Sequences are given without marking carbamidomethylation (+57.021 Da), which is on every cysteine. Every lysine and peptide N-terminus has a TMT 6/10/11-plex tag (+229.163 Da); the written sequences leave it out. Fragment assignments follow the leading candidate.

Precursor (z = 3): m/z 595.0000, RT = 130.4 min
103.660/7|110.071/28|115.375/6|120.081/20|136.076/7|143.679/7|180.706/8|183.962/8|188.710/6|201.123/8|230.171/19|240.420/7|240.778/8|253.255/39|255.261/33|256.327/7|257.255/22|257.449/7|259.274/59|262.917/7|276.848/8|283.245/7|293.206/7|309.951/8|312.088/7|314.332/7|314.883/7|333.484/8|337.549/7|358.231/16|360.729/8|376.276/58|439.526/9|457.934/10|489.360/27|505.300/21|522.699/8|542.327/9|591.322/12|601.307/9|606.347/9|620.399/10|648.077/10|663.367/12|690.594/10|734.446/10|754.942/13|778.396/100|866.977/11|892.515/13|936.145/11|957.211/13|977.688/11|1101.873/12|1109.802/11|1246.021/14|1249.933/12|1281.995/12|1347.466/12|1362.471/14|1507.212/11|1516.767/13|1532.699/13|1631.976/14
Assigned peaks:
376.276 y1 +K
489.360 y2 +I
620.399 y3 +M
734.446 y4 +N
892.515 y6 +SA
358.231 b2 +GA
505.300 b3 +F
606.347 b4 +T
663.367 b5 +G
778.396 b6 +D
120.081 imm F
230.171 tag ion
Shortlist:
#1 GAFTGDISANMIK - firm
Elemental formula: C73[13C]8H133N17[15N]2O23S | Precursor error: +1.7 ppm | Share of listed intensity explained: 33% | Observed mass: 1781.978 Da

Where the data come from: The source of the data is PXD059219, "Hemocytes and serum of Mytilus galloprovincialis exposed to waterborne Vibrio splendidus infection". Organism: Mytilus galloprovincialis. Experimental condition: run type: fraction series; material: hemocytes; tmt mix: 5 control and 5 Vibrio splendidus infected pools; fraction: high pH fraction 6. Digestion enzyme: trypsin. Mass spectrometer: LTQ Orbitrap Elite.